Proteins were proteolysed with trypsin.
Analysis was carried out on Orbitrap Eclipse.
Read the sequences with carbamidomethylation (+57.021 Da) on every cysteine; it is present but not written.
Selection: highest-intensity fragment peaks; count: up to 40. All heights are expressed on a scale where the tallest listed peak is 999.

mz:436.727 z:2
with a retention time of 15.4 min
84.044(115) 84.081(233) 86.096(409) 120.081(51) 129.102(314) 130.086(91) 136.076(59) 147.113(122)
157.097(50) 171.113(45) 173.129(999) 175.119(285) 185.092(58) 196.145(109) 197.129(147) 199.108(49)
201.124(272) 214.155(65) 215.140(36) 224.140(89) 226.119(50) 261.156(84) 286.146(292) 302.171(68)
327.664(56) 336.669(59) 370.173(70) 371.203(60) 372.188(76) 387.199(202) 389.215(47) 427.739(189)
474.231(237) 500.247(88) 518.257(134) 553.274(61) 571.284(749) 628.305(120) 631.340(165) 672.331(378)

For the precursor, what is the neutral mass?
That works out to 871.439 Da: (m/z − 1.00728) × 2.

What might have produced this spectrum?
SITPSPDR (confidence 99%)

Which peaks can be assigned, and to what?
86.096 L/I immonium, 157.097 internal PS-CO, 171.113 internal TP-CO, 173.129 a2, 175.119 y1, 185.092 internal PS, 197.129 internal IT-H2O, 199.108 internal TP, 201.124 b2, 215.140 internal IT, 286.146 y5++, 302.171 b3, 327.664 y6-H2O++, 336.669 y6++, 370.173 y3-NH3, 387.199 y3, 474.231 y4, 553.274 y5-H2O, 571.284 y5, 672.331 y6

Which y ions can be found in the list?
y1, y3, y4, y5 and y6.

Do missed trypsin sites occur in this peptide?
It has none.